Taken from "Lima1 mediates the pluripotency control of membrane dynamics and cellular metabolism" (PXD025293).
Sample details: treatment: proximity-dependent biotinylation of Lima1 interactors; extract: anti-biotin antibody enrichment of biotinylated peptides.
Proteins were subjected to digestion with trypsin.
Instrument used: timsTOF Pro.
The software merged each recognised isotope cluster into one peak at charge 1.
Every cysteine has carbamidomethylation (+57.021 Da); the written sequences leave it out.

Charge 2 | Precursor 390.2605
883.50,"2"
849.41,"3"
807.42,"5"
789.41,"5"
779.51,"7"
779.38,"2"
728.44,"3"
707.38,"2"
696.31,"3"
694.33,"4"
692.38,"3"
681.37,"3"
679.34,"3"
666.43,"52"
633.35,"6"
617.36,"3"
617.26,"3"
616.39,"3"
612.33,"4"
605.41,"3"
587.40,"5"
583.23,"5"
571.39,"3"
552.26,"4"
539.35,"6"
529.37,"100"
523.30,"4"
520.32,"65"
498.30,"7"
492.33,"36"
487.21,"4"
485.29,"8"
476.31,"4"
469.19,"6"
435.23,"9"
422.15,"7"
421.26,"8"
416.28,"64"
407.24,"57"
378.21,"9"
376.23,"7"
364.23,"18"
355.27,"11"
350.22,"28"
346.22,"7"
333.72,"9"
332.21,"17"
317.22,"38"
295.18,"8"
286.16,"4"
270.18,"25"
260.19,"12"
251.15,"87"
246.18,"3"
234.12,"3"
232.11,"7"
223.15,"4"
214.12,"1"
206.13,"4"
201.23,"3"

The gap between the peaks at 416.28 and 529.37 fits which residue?
The step is 113.09; leucine or isoleucine (L/I) has residue mass 113.08 and matches it.

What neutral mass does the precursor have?
A neutral mass of 778.506 Da follows from (m/z − 1.00728) × 2.

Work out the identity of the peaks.
- y2 +LK, 260.19
- y3 +G, 317.22
- y4 +V, 416.28
- y5 +L, 529.37
- y6 +H, 666.43
- y6++, 333.72
- b2 +LH, 251.15
- b3 +L, 364.23
- b5 +VG, 520.32
- b3-H2O, 346.22
- a2, 223.15
- a5, 492.33
- precursor, 779.51
- int(LVG), 270.18
- int(HLV), 350.22
- int(HLVG), 407.24

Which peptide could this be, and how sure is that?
{"LHLVGLK": "98%"}